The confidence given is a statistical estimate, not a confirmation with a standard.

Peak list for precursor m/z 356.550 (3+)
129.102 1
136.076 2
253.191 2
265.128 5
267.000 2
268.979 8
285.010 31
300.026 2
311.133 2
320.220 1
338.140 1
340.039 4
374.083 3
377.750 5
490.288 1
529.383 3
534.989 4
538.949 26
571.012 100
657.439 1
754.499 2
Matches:
1. AQNPQIKRI [strong, 90%]
Modifications: none; Chemical formula: C46H82N16O13; Calculated mass: 1066.6247 Da; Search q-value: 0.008; From protein: Synaptosomal-associated protein 23 (SNAP23, O00161); Precursor neutral mass: 1066.628 Da; Stretches of unproven order: A1-N3, I6-I9
Assignments: y(6)(2+) at 377.750, y(8)-NH3(2+) at 490.288, y(4) at 529.383, y(5) at 657.439, y(6) at 754.499

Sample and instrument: Taxonomy: Homo sapiens. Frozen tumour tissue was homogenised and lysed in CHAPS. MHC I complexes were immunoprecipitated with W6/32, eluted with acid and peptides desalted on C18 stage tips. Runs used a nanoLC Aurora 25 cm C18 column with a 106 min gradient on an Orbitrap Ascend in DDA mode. Experimental condition: material: primary tumor tissue (rectum); clinical group: rectum adenocarcinoma; extract: HLA class I peptides (W6/32 immunoprecipitation). Peptides analyzed as is, no protease digest. Analysis was carried out on Orbitrap Ascend.